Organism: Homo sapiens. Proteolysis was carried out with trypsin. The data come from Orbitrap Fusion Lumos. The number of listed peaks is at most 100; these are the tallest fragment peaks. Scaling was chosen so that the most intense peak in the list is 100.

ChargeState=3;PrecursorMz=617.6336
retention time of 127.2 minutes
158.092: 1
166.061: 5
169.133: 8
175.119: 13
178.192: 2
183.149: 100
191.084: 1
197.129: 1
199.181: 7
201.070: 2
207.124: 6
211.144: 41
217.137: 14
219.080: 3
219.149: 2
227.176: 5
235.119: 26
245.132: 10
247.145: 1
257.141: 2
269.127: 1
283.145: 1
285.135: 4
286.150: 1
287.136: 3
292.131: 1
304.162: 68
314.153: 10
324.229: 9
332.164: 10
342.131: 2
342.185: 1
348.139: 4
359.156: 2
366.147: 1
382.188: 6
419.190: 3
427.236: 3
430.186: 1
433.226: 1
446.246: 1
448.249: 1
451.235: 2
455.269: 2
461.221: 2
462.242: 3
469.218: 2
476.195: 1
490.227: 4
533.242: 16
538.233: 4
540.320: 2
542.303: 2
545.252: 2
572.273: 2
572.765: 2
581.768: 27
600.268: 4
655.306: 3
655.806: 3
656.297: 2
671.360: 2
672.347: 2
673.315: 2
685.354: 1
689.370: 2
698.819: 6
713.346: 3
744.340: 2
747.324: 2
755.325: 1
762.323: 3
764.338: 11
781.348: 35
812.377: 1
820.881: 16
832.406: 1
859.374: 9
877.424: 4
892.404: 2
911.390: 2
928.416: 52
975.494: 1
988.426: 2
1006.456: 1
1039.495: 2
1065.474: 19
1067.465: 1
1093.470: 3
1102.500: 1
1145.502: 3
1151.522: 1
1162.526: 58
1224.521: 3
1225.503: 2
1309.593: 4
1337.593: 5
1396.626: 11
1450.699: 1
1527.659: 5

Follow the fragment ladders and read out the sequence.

Neutral mass 1849.879 Da (precursor m/z 617.6336, 3+).

y ladder, starting at 19.018 for water plus a proton, read from the C-terminus:
y1 175.119: +156.101 = R
y2 304.162: +129.043 = E
y3 419.190: +115.028 = D
y4 490.227: +71.037 = A
y6 781.348: +291.121 = tentatively Q + Y, order unknown
y7 928.416: +147.068 = F
y8 1065.474: +137.058 = H
y9 1162.526: +97.052 = P
y10 1309.593: +147.067 = F
y11 1396.626: +87.033 = S
y12 1527.659: +131.033 = M
Difference between MH+ and the last y ion: 323.23 = a gap that this step does not resolve

The b ladder begins at 1.007 (a proton) and is read from the N-terminus:
b2 211.144: +210.137 = tentatively L/I + P, order unknown
b3 324.229: +113.085 = L/I
b4 455.269: +131.040 = M
b5 542.303: +87.034 = S
b6 689.370: +147.067 = F

What the steps support is <gap 210.137>LMSFPHF<gap 291.121>ADER; they leave the rest open. Any L could be I.

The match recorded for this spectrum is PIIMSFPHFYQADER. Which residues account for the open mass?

Gap 210.137 -> PI (210.137)
Gap 291.121 -> YQ (291.122)
The whole peptide comes to 1849.882 Da, against 1849.879 measured.

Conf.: 99%
Labelled peaks:
| m/z | ion |
|---|---|
| 175.119 | y1 |
| 304.162 | y2 |
| 419.190 | y3 |
| 490.227 | y4 |
| 781.348 | y6 |
| 928.416 | y7 |
| 1065.474 | y8 |
| 533.242 | y8^2 |
| 1162.526 | y9 |
| 581.768 | y9^2 |
| 1309.593 | y10 |
| 655.306 | y10^2 |
| 1396.626 | y11 |
| 698.819 | y11^2 |
| 1527.659 | y12 |
| 764.338 | y12^2 |
| 820.881 | y13^2 |
| 877.424 | y14^2 |
| 211.144 | b2 |
| 324.229 | b3 |
| 455.269 | b4 |
| 542.303 | b5 |
| 689.370 | b6 |
| 462.242 | b8^2 |
| 158.092 | y1-NH3 |
| 286.150 | y2-H2O |
| 287.136 | y2-NH3 |
| 911.390 | y7-NH3 |
| 1145.502 | y9-NH3 |
| 572.765 | y9-H2O^2 |
| 671.360 | b6-H2O |
| 183.149 | a2 |
| 191.084 | MS-CO internal |
| 199.181 | II-CO internal |
| 201.070 | MS-H2O internal |
| 207.124 | PH-CO internal |
| 217.137 | IM-CO internal |
| 219.080 | MS internal |
| 227.176 | II internal |
| 235.119 | PH internal |
| 245.132 | IM internal |
| 257.141 | HF-CO internal |
| 285.135 | HF internal |
| 292.131 | YQ internal |
| 314.153 | IMS-H2O internal |
| 332.164 | IMS internal |
| 348.139 | MSF-H2O internal |
| 366.147 | MSF internal |
| 382.188 | FPH internal |
| 469.218 | SFPH internal |
| 545.252 | PHFY internal |
| 673.315 | PHFYQ internal |
| 655.806 | y10^2 iso1 |